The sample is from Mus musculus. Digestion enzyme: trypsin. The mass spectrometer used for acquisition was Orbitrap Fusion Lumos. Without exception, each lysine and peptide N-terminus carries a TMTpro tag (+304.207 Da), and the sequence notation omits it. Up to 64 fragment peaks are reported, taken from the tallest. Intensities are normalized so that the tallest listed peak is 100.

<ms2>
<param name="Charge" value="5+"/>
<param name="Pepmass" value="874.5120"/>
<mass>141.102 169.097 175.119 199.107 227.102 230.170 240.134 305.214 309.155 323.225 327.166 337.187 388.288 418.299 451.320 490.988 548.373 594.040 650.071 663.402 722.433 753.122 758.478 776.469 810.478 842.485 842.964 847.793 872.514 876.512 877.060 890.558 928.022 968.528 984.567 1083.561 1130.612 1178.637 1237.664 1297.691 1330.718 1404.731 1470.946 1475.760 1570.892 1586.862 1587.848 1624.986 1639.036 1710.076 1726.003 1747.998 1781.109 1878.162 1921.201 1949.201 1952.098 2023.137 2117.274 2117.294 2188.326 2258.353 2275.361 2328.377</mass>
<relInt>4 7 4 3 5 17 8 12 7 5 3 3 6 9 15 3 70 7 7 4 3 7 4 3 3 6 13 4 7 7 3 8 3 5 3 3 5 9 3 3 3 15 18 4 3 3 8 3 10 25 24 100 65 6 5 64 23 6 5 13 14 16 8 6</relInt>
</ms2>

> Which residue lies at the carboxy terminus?
The residue is lysine (K).

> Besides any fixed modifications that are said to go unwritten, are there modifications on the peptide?
The answer is no.

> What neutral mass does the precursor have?
Computed: 4367.524 Da. Method: (m/z − 1.00728) × 5.

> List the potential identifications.
KETAKPAAAPAPAASAAPEPLKDSAFDPK (prob. 99%)

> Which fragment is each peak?
548.373 y(2); 1781.109 b(9); 1949.201 b(11); 1710.076 b(8); 1726.003 y(10); 1952.098 y(12); 1470.946 b(5); 451.320 y(1); 2188.326 b(14); 2117.294 b(13); 305.214 cleaved tag; 1639.036 b(7); 2275.361 b(15); 240.134 int PAA; 169.097 int PA; 2328.377 b(16)-H2O; 2023.137 y(13); 1878.162 b(10); 1921.201 a(11); 227.102 int PE; 663.402 y(3); 758.478 int PLKD; 141.102 int PA-CO; 490.988 b(5)³⁺; 1237.664 y(19)-NH3²⁺; 1083.561 y(7); 327.166 int PAAS; 984.567 int PEPLKD; 337.187 int APAP; 199.107 int PE-CO; 928.022 y(11)²⁺

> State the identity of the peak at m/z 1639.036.
The annotation at m/z 1639.036 is b(7), which stands for the first 7 residues (KETAKPA), charge 1+.

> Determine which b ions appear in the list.
b5, b7, b8, b9, b10, b11, b13, b14 and b15.

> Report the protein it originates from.
Myosin, light polypeptide 4 (Myl4, D6RFU4), residues 10 to 38.